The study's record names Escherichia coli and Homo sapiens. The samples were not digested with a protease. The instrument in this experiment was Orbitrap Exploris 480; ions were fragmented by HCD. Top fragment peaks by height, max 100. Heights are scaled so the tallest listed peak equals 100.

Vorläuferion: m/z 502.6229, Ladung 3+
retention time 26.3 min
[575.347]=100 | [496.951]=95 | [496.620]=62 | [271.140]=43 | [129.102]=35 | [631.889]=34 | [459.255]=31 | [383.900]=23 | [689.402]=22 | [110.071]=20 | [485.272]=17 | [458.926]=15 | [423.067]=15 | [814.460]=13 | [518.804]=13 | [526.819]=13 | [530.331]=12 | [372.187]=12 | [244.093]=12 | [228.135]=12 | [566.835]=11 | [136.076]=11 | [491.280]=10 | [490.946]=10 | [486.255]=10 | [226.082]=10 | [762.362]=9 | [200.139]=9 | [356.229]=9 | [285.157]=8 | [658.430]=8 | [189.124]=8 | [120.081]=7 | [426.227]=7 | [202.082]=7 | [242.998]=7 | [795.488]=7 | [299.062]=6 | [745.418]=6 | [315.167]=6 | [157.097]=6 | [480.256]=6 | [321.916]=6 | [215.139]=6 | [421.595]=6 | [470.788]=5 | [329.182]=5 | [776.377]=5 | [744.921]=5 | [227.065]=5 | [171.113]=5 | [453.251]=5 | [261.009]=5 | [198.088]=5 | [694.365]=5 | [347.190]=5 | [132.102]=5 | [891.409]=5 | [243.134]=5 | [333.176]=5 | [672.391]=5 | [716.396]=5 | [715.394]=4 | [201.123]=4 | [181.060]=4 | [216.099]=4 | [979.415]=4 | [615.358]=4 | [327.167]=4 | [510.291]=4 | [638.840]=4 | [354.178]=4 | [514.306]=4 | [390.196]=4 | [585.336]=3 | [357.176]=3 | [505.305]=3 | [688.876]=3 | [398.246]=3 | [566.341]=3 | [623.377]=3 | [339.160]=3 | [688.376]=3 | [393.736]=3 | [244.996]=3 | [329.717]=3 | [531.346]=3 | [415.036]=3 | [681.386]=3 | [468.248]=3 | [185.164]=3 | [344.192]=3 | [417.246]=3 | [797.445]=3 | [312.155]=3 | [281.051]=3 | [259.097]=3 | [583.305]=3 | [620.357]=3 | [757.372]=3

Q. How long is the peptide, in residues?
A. 12 amino acid residues.

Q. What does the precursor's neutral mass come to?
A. 1504.847 Da, from (m/z − 1.00728) × 3.

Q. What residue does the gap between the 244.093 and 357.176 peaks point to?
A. Gap: 113.083 | Match: leucine or isoleucine (L/I) | Residue mass: 113.084

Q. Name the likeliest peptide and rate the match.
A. QDLPTRHKIREL
Assignment confidence: high

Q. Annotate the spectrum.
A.
| m/z | ion |
|---|---|
| 132.102 | y1 |
| 417.246 | y3 |
| 530.331 | y4 |
| 658.430 | y5 |
| 329.717 | y5^2+ |
| 795.488 | y6 |
| 398.246 | y6^2+ |
| 526.819 | y8^2+ |
| 575.347 | y9^2+ |
| 383.900 | y9^3+ |
| 631.889 | y10^2+ |
| 421.595 | y10^3+ |
| 689.402 | y11^2+ |
| 244.093 | b2 |
| 357.176 | b3 |
| 243.134 | y2-18 |
| 566.341 | y9-18^2+ |
| 566.835 | y9-17^2+ |
| 623.377 | y10-17^2+ |
| 226.082 | b2-18 |
| 227.065 | b2-17 |
| 347.190 | b6-18^2+ |
| 480.256 | b8-17^2+ |
| 216.099 | a2 |
| 329.182 | a3 |
| 496.620 | prec-18^3+ |
| 496.951 | prec-17^3+ |
| 110.071 | imm H |